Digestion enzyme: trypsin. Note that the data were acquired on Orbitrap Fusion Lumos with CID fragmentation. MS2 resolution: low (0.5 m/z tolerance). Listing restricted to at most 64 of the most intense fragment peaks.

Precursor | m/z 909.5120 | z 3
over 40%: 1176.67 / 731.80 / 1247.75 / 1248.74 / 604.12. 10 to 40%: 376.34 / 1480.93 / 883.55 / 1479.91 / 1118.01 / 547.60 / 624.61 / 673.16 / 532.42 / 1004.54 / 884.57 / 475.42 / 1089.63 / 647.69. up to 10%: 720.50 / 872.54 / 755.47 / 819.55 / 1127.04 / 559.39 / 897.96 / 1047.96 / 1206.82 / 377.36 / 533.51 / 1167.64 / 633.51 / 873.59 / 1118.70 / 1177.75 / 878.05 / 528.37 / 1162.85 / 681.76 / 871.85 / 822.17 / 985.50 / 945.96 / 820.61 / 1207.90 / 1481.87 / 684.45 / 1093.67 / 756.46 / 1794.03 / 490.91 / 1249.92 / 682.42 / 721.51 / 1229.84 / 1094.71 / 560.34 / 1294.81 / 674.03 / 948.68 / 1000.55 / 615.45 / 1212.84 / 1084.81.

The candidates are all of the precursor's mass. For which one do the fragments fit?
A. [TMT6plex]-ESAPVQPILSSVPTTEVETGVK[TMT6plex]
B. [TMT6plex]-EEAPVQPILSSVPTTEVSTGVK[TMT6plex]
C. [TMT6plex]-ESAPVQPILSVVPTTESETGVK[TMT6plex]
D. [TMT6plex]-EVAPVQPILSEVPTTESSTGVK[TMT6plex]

Select B ([TMT6plex]-EEAPVQPILSSVPTTEVSTGVK[TMT6plex]). Looking at matched b and y ions, we get 4 for A, 18 for B, 4 for C and 6 for D.

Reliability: 0.99
Fragment annotation: y1 at 376.34 | y1 M+1 at 377.36 | y2 at 475.42 | y3 at 532.42 | y3 M+1 at 533.51 | b8²⁺ at 547.60 | b3 at 559.39 | b3 M+1 at 560.34 | b9²⁺ at 604.12 | y4-H2O at 615.45 | y10²⁺ at 624.61 | y4 at 633.51 | b10²⁺ at 647.69 | y5 at 720.50 | y5 M+1 at 721.51 | b12-H2O²⁺ at 731.80 | b5 at 755.47 | b5 M+1 at 756.46 | y6 at 819.55 | y6 M+1 at 820.61 | b6 at 883.55 | b6 M+1 at 884.57 | y7 at 948.68 | b17²⁺ at 1004.54 | y19²⁺ at 1084.81 | b8 at 1093.67 | b8 M+1 at 1094.71 | b20-H2O²⁺ or b20-NH3²⁺ at 1118.01 | b9 at 1206.82 | b9 M+1 at 1207.90 | y10-H2O at 1229.84 | y10 at 1247.75 | y10 M+1 at 1248.74 | b12 at 1479.91